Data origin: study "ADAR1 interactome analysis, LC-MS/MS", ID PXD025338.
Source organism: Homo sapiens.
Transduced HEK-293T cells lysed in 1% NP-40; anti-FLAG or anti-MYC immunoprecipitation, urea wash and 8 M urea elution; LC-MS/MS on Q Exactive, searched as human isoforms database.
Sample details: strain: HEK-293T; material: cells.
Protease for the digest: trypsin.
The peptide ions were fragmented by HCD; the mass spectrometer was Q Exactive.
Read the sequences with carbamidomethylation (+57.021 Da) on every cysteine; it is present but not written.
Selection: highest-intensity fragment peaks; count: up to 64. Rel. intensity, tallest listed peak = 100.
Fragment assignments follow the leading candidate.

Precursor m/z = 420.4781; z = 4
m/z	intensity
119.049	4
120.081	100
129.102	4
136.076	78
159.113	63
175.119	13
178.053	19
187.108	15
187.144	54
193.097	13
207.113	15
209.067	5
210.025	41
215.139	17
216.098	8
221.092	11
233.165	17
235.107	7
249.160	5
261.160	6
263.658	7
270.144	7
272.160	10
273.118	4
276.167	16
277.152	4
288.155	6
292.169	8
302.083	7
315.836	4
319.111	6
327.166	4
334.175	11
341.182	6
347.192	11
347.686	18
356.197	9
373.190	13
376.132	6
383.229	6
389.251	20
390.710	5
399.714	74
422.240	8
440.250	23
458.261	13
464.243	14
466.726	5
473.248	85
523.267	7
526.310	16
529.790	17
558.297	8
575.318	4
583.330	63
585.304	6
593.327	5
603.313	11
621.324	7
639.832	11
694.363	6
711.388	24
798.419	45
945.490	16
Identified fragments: Imm-F 120.081, Imm-Y 136.076, a2 159.113, y1 175.119, b2 187.108, TL-CO internal 187.144, GY-CO internal 193.097, FS-CO internal 207.113, TL internal 215.139, SQ internal 216.098, GY internal 221.092, LF-CO internal 233.165, FS internal 235.107, LF internal 261.160, y4^2 263.658, b3-H2O 270.144, TLG internal 272.160, SQG internal 273.118, y2 276.167, b3 288.155, y5^2 292.169, y8^3 315.836, LGY internal 334.175, y6-H2O^2 347.192, y6-NH3^2 347.686, y6^2 356.197, b4-H2O 383.229, y3 389.251, y7-H2O^2 390.710, y7^2 399.714, b5-H2O 440.250, b5 458.261, y8-H2O^2 464.243, y8^2 473.248, y4 526.310, y9^2 529.790, y5 583.330, a6 593.327, b6-H2O 603.313, b6 621.324, y11^2 639.832, y6-NH3 694.363, y6 711.388, y7 798.419, y8 945.490
Candidates, best first: {"SVTLGYLFSQGHLTR": "99%"}
Elemental formula: C76H119N21O22
Explained intensity: 86%
From protein: Double-stranded RNA-specific adenosine deaminase (ADAR, P55265)
Organism: Homo sapiens
Observed mass: 1677.883 Da
Residues whose order the peaks leave open: S1-V2